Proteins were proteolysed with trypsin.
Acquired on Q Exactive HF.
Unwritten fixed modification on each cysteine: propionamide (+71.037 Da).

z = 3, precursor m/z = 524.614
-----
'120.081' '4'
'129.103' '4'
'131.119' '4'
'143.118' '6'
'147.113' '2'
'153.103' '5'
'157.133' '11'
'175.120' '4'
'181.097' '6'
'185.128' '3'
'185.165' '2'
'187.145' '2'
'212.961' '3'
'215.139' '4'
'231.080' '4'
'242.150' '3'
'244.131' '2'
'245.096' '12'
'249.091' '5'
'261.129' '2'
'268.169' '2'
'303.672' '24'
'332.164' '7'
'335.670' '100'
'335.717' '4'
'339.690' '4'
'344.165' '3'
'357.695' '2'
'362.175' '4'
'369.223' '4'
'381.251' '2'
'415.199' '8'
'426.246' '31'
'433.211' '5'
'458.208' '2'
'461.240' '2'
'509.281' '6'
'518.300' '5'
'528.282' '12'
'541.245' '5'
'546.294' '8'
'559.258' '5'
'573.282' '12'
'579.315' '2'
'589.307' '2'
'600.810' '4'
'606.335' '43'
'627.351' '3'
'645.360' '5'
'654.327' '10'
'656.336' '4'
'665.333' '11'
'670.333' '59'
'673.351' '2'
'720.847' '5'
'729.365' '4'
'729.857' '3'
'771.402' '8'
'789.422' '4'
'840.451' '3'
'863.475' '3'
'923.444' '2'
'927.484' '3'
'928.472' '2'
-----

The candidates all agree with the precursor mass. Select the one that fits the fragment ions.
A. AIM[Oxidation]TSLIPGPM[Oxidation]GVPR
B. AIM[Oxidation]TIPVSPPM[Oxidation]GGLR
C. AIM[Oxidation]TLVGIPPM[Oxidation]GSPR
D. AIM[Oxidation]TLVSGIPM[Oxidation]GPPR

Answer: D
b and y ions matched to peaks: 5 for A, 5 for B, 7 for C and 14 for D.

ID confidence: firm, 99%
Annotated peaks: y1 = 175.120 | y3 = 369.223 | y4 = 426.246 | y5 = 573.282 | y6 = 670.333 | y6++ = 335.670 | y8 = 840.451 | y9 = 927.484 | b2 = 185.128 | b3 = 332.164 | b4 = 433.211 | b5 = 546.294 | b6 = 645.360 | b8 = 789.422 | y5-CH4SO = 509.281 | y6-CH4SO = 606.335 | y6-CH4SO++ = 303.672 | y9-CH4SO = 863.475 | b4-H2O = 415.199 | b5-H2O = 528.282 | b6-H2O = 627.351 | b8-H2O = 771.402 | a2 = 157.133 | a5 = 518.300 | TL-CO internal = 187.145 | TL internal = 215.139 | M[Oxidation]T-H2O internal = 231.080 | VSG internal = 244.131 | PM[Oxidation] internal = 245.096 | M[Oxidation]T internal = 249.091 | IM[Oxidation] internal = 261.129 | IM[Oxidation]T-H2O internal = 344.165 | IM[Oxidation]T internal = 362.175 | M[Oxidation]TLV internal = 461.240